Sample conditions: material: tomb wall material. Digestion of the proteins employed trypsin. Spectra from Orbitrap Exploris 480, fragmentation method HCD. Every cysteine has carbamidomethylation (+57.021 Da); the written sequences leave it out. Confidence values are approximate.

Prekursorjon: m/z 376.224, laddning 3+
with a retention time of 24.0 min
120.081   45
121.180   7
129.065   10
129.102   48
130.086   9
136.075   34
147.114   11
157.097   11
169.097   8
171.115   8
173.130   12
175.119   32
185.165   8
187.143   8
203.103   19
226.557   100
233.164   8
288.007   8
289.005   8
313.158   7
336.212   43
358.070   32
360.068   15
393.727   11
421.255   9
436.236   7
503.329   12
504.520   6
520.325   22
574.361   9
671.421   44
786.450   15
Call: AGVIDPAKVTR (very strong)
PTMs: none
Elemental formula: C49H87N15O15
Calculated monoisotopic mass: 1125.6506 Da
Peptide ends: one end was not made by the enzyme
Annotated peaks: 129.065: b2 | 175.119: y1 | 336.212: y6++ | 393.727: y7++ | 503.329: y4 | 574.361: y5 | 671.421: y6 | 786.450: y7